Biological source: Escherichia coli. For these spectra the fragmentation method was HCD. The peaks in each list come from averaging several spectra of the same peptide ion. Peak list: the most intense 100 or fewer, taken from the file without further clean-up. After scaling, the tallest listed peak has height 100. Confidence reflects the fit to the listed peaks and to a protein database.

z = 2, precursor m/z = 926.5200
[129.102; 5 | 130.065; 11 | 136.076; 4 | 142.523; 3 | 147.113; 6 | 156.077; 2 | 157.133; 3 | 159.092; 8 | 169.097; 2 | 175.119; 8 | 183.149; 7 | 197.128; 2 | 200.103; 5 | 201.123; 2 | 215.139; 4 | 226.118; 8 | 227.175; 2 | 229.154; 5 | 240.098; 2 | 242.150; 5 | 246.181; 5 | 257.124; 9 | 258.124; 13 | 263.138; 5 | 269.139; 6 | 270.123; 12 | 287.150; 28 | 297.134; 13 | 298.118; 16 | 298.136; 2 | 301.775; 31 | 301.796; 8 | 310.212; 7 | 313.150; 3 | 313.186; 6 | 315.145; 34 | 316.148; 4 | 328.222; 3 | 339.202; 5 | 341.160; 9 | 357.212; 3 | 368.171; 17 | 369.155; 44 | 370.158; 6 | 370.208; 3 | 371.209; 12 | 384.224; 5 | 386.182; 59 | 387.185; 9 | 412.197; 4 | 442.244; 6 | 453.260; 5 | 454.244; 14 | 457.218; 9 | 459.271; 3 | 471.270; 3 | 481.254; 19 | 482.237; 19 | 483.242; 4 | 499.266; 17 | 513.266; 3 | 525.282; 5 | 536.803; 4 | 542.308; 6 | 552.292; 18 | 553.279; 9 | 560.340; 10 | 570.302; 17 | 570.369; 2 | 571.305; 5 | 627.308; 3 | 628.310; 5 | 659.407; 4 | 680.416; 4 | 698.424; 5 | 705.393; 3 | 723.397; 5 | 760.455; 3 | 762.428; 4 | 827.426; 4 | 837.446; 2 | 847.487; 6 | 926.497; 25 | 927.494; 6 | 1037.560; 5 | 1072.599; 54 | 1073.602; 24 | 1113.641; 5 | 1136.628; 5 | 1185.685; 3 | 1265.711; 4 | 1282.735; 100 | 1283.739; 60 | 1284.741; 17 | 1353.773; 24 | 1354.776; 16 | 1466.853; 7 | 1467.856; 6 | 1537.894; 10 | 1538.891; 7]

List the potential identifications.
* QWALAPLPQSTVNTVVK: 0.99

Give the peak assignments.
y1-H2O at 129.102, y1 at 147.113, imm W at 159.092, internal AP at 169.097, internal TV at 201.123, internal PQ at 226.118, y2-NH3 at 229.154, y2 at 246.181, internal WA at 258.124, a2 at 287.150, b2-H2O at 297.134, b2-NH3 at 298.118, b2-H2O isotope at 298.136, internal PQS at 313.150, b2 at 315.145, b2 isotope at 316.148, y3-NH3 at 328.222, internal LPQ at 339.202, b3-H2O at 368.171, b3-NH3 at 369.155, b3-NH3 isotope at 370.158, internal WAL at 371.209, b3 at 386.182, b3 isotope at 387.185, internal WALA at 442.244, a4 at 471.270, b4-H2O at 481.254, b4-NH3 at 482.237, b4-NH3 isotope at 483.242, b4 at 499.266, internal PQSTV at 513.266, y10 2+ at 536.803, a5 at 542.308, b5-H2O at 552.292, b5-NH3 at 553.279, y5 at 560.340, b5 at 570.302, b5 isotope at 571.305, internal PQSTVN at 627.308, y6 at 659.407, y7 at 760.455, b7-H2O at 762.428, y8 at 847.487, y10 at 1072.599, y10 isotope at 1073.602, y11 at 1185.685, y12-NH3 at 1265.711, y12 at 1282.735, y12 isotope at 1283.739, y12 2nd isotope at 1284.741, y13 at 1353.773, y13 isotope at 1354.776, y14 at 1466.853, y14 isotope at 1467.856, y15 at 1537.894, y15 isotope at 1538.891

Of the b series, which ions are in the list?
b2, b3, b4 and b5.

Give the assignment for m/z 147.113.
Assignment for m/z 147.113: y1, i.e. the last residue (K), charge 1+.

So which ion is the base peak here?
It is y12 at m/z 1282.735: the last 12 residues (PLPQSTVNTVVK), charge 1+.

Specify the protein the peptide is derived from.
Anaerobic nitric oxide reductase flavorubredoxin (norV, Q46877), residues 395 to 411.